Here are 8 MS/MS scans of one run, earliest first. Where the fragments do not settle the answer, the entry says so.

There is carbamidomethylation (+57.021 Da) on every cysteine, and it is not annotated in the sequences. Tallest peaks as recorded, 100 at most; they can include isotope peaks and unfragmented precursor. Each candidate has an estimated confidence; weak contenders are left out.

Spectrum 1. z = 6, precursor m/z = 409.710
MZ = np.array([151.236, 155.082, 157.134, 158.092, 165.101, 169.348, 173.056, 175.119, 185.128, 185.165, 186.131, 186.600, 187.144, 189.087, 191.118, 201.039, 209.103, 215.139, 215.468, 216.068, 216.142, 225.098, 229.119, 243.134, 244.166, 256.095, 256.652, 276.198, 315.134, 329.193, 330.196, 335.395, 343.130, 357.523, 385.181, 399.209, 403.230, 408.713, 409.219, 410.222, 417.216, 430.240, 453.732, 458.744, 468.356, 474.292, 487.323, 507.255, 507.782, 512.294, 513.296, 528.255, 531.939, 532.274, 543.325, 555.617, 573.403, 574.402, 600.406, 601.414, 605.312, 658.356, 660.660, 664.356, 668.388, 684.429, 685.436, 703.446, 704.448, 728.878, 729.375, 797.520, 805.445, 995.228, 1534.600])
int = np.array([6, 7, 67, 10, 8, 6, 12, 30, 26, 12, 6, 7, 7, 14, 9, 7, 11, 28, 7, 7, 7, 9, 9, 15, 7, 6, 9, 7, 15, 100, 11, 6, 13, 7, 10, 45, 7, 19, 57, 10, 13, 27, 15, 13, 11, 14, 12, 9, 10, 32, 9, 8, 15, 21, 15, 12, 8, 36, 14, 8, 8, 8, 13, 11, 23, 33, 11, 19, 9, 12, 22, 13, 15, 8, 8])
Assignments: [(175.119, "y1 +R"), (399.209, "y3 +SH"), (512.294, "y4 +L"), (256.652, "y4 2+"), (668.388, "y6 +GV"), (805.445, "y7 +H"), (403.230, "y7 2+"), (357.523, "y9 3+ +HQ"), (664.356, "y12 2+ +SGI"), (728.878, "y13 2+ +E"), (531.939, "y14 3+ +H"), (555.617, "y15 3+ +A"), (185.128, "b2 +AI"), (507.255, "b15 3+"), (158.092, "y1-NH3"), (458.744, "y8-NH3 2+"), (157.134, "a2"), (186.131, "b2 13C"), (513.296, "y4 13C"), (532.274, "y14 3+ 13C"), (729.375, "y13 2+ 13C")]
Putative peptide: AIVGDNAFAHESGIHQHGVLSHR via the M+1 peak
Match confidence: confident

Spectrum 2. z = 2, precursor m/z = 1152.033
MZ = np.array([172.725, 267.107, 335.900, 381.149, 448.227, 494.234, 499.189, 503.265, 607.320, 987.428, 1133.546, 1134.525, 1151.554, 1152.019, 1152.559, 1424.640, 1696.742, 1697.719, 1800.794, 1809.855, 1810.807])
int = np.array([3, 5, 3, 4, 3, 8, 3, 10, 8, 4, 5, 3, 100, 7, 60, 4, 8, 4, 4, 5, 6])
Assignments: nothing assigned
Putative peptide: no reliable match

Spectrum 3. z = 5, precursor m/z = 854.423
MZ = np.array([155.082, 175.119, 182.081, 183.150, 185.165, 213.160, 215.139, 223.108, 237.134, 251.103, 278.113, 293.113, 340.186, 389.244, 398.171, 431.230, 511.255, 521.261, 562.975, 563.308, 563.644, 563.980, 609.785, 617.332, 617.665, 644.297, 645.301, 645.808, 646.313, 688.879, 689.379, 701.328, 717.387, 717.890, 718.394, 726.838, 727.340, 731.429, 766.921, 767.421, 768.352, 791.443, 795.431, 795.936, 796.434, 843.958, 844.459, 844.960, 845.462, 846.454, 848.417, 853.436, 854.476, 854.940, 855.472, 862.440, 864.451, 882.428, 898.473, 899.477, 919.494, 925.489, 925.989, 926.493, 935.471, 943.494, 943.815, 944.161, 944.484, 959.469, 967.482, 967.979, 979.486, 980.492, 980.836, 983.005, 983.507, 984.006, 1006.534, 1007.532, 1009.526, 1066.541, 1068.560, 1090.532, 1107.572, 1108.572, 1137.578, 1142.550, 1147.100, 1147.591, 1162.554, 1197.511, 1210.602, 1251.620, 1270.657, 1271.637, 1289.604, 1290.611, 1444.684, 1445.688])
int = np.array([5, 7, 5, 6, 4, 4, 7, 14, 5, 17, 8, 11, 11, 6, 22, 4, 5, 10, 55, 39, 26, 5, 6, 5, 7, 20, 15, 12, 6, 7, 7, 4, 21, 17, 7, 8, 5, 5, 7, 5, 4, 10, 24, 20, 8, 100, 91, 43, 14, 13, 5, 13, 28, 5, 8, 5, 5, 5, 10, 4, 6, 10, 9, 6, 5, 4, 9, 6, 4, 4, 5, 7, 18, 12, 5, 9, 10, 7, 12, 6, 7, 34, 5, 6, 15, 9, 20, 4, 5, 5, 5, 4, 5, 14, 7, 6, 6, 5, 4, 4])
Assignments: [(175.119, "y1 +R"), (688.879, "y11 2+"), (717.387, "y12 2+ +G"), (766.921, "y13 2+ +V"), (795.431, "y14 2+ +G"), (843.958, "y15 2+ +P"), (562.975, "y15 3+"), (925.489, "y16 2+ +Y"), (617.332, "y16 3+"), (983.005, "y17 2+ +D"), (1147.100, "y21 2+"), (943.494, "y26 3+"), (1066.541, "y29 3+ +QIQ"), (251.103, "b2 +SY"), (398.171, "b3 +F"), (511.255, "b4 +L"), (1197.511, "b10"), (1142.550, "b21-H2O 2+"), (223.108, "a2"), (155.082, "int. PG"), (563.308, "y15 3+ 13C"), (563.644, "y15 3+ 13C2"), (563.980, "y15 3+ 13C3"), (617.665, "y16 3+ 13C"), (689.379, "y11 2+ 13C"), (717.890, "y12 2+ 13C"), (718.394, "y12 2+ 13C2"), (767.421, "y13 2+ 13C"), (795.936, "y14 2+ 13C"), (796.434, "y14 2+ 13C2"), (844.459, "y15 2+ 13C"), (844.960, "y15 2+ 13C2"), (845.462, "y15 2+ 13C3"), (925.989, "y16 2+ 13C"), (926.493, "y16 2+ 13C2"), (983.507, "y17 2+ 13C"), (984.006, "y17 2+ 13C2")]
Putative peptide: SYFLQDEEGQIQPTHSISAGLDYPGVGPEHALFHEIKR via the M+2 peak
Match confidence: probable

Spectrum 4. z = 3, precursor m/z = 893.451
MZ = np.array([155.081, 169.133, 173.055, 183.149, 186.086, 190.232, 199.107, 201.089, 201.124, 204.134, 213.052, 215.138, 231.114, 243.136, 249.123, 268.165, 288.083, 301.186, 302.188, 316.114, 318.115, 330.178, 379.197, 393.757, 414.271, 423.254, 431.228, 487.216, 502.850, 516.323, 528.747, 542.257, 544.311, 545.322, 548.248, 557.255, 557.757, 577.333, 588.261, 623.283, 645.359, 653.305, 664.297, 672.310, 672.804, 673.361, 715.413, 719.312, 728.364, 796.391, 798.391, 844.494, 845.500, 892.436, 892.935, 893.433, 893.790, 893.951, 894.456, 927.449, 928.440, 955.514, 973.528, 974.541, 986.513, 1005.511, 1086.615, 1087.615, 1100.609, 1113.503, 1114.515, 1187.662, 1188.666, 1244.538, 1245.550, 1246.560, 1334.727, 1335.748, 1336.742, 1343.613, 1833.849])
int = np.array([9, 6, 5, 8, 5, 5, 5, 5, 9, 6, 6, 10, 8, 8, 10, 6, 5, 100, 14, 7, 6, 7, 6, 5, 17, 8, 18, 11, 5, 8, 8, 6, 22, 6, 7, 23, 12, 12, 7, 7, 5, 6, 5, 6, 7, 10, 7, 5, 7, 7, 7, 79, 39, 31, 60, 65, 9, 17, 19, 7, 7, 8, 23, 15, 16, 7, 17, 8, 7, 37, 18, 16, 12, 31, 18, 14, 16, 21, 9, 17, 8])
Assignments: [(204.134, "y2 +GK"), (301.186, "y3 +P"), (414.271, "y4 +L"), (577.333, "y5 +Y"), (844.494, "y8 +PGI"), (973.528, "y9 +E"), (1086.615, "y10 +I"), (1187.662, "y11 +T"), (1334.727, "y12 +F"), (173.055, "b2 +GD"), (288.083, "b3 +D"), (487.216, "b5 +AK"), (588.261, "b6 +T"), (798.391, "b8 +PI"), (927.449, "b9 +E"), (528.747, "b10 2+ +E"), (1113.503, "b11 +G"), (557.255, "b11 2+"), (1244.538, "b12 +M"), (1343.613, "b13 +V"), (672.310, "b13 2+"), (1833.849, "b17"), (955.514, "y9-H2O"), (548.248, "b11-H2O 2+"), (155.081, "int. PG"), (199.107, "int. TP"), (215.138, "int. TI"), (231.114, "int. MV"), (243.136, "int. IE"), (249.123, "int. FT"), (268.165, "int. PGI"), (316.114, "int. EEG"), (431.228, "int. PGIY"), (544.311, "int. PGIYL"), (302.188, "y3 13C"), (557.757, "b11 2+ 13C"), (845.500, "y8 13C"), (1087.615, "y10 13C"), (1114.515, "b11 13C"), (1188.666, "y11 13C"), (1245.550, "b12 13C"), (1246.560, "b12 13C2")]
Putative peptide: GDDAKTPIEEGMVFTIEPGIYLPGK via the M+1 peak
Match confidence: confident

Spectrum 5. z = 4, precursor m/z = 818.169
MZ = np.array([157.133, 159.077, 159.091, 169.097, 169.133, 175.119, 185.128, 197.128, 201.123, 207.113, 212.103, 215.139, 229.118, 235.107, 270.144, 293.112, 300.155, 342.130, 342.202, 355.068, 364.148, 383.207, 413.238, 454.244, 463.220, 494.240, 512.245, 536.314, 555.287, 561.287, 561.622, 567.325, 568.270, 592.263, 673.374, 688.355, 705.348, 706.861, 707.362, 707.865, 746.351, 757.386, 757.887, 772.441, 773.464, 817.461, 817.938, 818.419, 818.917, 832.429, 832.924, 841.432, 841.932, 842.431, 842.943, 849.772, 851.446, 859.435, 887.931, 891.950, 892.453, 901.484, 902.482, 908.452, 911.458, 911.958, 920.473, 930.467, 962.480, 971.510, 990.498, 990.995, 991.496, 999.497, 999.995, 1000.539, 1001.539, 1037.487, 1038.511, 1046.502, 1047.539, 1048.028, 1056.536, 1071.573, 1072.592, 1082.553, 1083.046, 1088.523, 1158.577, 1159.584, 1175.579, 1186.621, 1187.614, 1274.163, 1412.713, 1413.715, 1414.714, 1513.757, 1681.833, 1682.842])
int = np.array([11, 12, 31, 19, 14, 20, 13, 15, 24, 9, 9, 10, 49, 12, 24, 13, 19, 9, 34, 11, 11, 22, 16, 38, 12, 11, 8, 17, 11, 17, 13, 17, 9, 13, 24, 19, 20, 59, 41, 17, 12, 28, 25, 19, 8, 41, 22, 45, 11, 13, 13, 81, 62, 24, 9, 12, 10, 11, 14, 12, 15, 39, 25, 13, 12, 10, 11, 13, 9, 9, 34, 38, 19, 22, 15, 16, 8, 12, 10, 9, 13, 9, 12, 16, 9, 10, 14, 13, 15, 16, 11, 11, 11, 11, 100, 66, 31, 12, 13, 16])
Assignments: [(175.119, "y1 +R"), (536.314, "y4 +TFI"), (673.374, "y5 +H"), (772.441, "y6 +V"), (901.484, "y7 +E"), (1000.539, "y8 +V"), (1186.621, "y10 +DA"), (1412.713, "y12 +PE"), (706.861, "y12 2+"), (1513.757, "y13 +T"), (757.386, "y13 2+"), (1681.833, "y15 +PA"), (841.432, "y15 2+"), (561.287, "y15 3+"), (891.950, "y16 2+ +T"), (920.473, "y17 2+ +G"), (999.497, "y19 2+ +GT"), (229.118, "b2 +ID"), (342.202, "b3 +I"), (413.238, "b4 +A"), (705.348, "b6 +YE"), (1158.577, "b10"), (832.429, "y15-H2O 2+"), (911.458, "y17-H2O 2+"), (962.480, "y18-NH3 2+"), (990.498, "y19-H2O 2+"), (1047.539, "y20-NH3 2+"), (1082.553, "y21-H2O 2+"), (1175.579, "y22-H2O 2+"), (1274.163, "y24-NH3 2+"), (201.123, "a2"), (157.133, "int. IA-CO"), (159.077, "int. GT"), (169.097, "int. PA"), (169.133, "int. PV-CO"), (185.128, "int. IA"), (197.128, "int. PV"), (207.113, "int. AY-CO"), (235.107, "int. AY"), (270.144, "int. TPA"), (293.112, "int. YE"), (300.155, "int. DIA"), (342.130, "int. PED"), (364.148, "int. AYE"), (383.207, "int. PVW"), (454.244, "int. PVWA"), (463.220, "int. DIAY"), (512.245, "int. EPVW"), (567.325, "int. PVWAI"), (159.091, "imm. W"), (561.622, "y15 3+ 13C"), (707.362, "y12 2+ 13C"), (707.865, "y12 2+ 13C2"), (757.887, "y13 2+ 13C"), (832.924, "y15-H2O 2+ 13C"), (841.932, "y15 2+ 13C"), (842.431, "y15 2+ 13C2"), (892.453, "y16 2+ 13C"), (902.482, "y7 13C"), (911.958, "y17-H2O 2+ 13C"), (990.995, "y19-H2O 2+ 13C"), (991.496, "y19-H2O 2+ 13C2"), (999.995, "y19 2+ 13C"), (1001.539, "y8 13C"), (1083.046, "y21-H2O 2+ 13C"), (1159.584, "b10 13C"), (1187.614, "y10 13C"), (1413.715, "y12 13C"), (1414.714, "y12 13C2"), (1682.842, "y15 13C")]
Putative peptide: IDIAYEPVWAIGTGTPATPEDAVEVHTFIR via the M+1 peak
Match confidence: confident

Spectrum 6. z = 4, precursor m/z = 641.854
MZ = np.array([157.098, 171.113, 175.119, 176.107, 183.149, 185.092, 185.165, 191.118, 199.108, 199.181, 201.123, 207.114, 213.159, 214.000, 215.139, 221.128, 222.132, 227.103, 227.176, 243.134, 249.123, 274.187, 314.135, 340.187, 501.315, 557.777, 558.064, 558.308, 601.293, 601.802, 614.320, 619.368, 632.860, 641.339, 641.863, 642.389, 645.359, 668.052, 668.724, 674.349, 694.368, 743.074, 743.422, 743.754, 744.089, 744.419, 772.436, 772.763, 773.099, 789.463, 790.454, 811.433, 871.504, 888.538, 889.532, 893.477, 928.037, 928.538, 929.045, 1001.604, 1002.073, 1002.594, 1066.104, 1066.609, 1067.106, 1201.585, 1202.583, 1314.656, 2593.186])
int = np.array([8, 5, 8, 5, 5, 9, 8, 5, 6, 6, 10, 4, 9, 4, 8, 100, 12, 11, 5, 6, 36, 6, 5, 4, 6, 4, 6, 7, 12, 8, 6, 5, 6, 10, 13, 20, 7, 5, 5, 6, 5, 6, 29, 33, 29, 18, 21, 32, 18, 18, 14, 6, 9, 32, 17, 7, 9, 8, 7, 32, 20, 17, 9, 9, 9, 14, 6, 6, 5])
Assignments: [(789.463, "y6"), (888.538, "y7 +V"), (1001.604, "y8 +I"), (501.315, "y8 2+"), (871.504, "y14 2+"), (928.037, "y15 2+ +L"), (668.052, "y16 3+ +F"), (1066.104, "y17 2+ +E"), (743.422, "y18 3+ +P"), (772.436, "y19 3+ +S"), (249.123, "b2 +TF"), (221.128, "a2"), (157.098, "int. SP-CO"), (185.092, "int. SP"), (185.165, "int. IV-CO"), (199.108, "int. PE-CO"), (199.181, "int. II-CO"), (213.159, "int. IV"), (215.139, "int. EI-CO"), (227.103, "int. PE"), (227.176, "int. II"), (243.134, "int. EI"), (314.135, "int. SPE"), (340.187, "int. PLE"), (222.132, "a2 13C"), (743.754, "y18 3+ 13C"), (744.089, "y18 3+ 13C2"), (744.419, "y18 3+ 13C3"), (928.538, "y15 2+ 13C"), (929.045, "y15 2+ 13C2"), (1066.609, "y17 2+ 13C"), (1067.106, "y17 2+ 13C2")]
Putative peptide: TFSPEFLNRLDEIIVFRPLEK via the M+1 peak
Match confidence: probable

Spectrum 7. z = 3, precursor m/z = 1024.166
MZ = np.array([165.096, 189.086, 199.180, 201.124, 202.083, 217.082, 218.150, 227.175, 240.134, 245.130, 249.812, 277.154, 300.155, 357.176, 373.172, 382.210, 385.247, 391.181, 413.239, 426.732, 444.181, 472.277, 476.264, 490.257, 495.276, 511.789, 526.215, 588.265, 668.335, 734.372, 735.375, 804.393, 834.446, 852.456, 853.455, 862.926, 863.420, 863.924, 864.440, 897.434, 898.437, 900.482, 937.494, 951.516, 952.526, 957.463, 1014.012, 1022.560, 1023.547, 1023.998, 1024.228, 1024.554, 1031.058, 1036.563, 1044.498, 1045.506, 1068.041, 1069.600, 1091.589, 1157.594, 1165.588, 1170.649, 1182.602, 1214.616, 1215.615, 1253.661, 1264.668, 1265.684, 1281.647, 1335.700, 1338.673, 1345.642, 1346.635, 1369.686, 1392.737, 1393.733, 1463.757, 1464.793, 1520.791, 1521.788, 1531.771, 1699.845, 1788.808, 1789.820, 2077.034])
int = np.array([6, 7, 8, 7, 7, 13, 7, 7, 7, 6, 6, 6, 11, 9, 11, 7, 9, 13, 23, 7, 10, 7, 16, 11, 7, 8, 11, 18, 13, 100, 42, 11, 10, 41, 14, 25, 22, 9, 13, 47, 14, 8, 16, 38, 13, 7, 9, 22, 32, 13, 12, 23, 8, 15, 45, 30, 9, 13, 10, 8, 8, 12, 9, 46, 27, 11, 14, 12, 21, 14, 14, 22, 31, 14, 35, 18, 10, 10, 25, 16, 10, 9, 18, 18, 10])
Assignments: [(391.181, "y3 +EDK"), (490.257, "y4 +V"), (734.372, "y6 +PF"), (897.434, "y7 +Y"), (1044.498, "y8 +F"), (1157.594, "y9 +I"), (1214.616, "y10 +G"), (1345.642, "y11 +M"), (1788.808, "y17"), (277.154, "b5 2+"), (668.335, "b6 +D"), (852.456, "b8 +AI"), (426.732, "b8 2+"), (951.516, "b9 +V"), (476.264, "b9 2+"), (1022.560, "b10 +A"), (511.789, "b10 2+"), (1182.602, "b11 +C"), (1281.647, "b12 +V"), (1338.673, "b13 +G"), (862.926, "b18 2+"), (373.172, "y3-H2O"), (834.446, "b8-H2O"), (1165.588, "b11-NH3"), (1253.661, "a12"), (202.083, "int. SN"), (245.130, "int. PF"), (300.155, "int. DAI"), (588.265, "int. PFVED"), (735.375, "y6 13C"), (853.455, "b8 13C"), (863.420, "b18 2+ 13C"), (863.924, "b18 2+ 13C2"), (898.437, "y7 13C"), (952.526, "b9 13C"), (1045.506, "y8 13C"), (1215.615, "y10 13C"), (1346.635, "y11 13C"), (1789.820, "y17 13C")]
Putative peptide: EGRLPDAIVACVGGGSNAMGIFYPFVEDK via the M+1 peak
Match confidence: confident

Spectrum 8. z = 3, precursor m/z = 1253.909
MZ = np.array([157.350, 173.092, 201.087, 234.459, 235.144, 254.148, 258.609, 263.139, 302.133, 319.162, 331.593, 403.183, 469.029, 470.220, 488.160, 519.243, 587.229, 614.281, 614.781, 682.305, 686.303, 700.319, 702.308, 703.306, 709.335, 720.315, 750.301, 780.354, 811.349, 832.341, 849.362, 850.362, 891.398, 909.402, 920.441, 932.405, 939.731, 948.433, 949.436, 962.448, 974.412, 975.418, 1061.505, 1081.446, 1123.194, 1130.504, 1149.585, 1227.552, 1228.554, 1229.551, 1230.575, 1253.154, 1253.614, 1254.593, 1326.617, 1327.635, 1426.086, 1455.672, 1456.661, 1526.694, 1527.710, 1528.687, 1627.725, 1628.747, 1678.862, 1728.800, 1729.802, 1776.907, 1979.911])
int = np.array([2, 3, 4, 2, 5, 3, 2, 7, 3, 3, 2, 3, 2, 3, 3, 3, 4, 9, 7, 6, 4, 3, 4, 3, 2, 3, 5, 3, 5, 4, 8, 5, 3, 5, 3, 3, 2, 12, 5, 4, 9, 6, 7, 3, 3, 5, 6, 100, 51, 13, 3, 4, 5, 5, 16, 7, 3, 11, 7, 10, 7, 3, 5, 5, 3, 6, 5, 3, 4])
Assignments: [(319.162, "y3 +GDK"), (519.243, "y5 +AE"), (682.305, "y6 +Y"), (811.349, "y7 +E"), (974.412, "y8 +Y"), (1130.504, "y10 +GV"), (1227.552, "y11 +P"), (614.281, "y11 2+"), (1326.617, "y12 +V"), (1455.672, "y13 +E"), (1526.694, "y14 +A"), (1728.800, "y16 +TT"), (263.139, "b2 +VY"), (720.315, "b6"), (849.362, "b7 +E"), (948.433, "b8 +V"), (1061.505, "b9 +L"), (302.133, "y3-NH3"), (702.308, "b6-H2O"), (832.341, "b7-NH3"), (235.144, "a2"), (920.441, "a8"), (173.092, "int. TA"), (201.087, "int. AE"), (403.183, "int. TTAE"), (488.160, "int. NDEE"), (614.781, "y11 2+ 13C"), (703.306, "b6-H2O 13C"), (850.362, "b7 13C"), (949.436, "b8 13C"), (975.418, "y8 13C"), (1228.554, "y11 13C"), (1229.551, "y11 13C2"), (1729.802, "y16 13C")]
Putative peptide: VYVNDEEVLTEDGFGLSYTTAEVPGVYEYAEGDK via the M+1 peak
Match confidence: confident

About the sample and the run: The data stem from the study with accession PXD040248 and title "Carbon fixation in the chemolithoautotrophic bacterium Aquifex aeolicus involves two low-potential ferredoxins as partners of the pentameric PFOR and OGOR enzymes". The specimen is from Aquifex aeolicus. Digested with trypsin. Data were collected with HCD fragmentation on Q Exactive.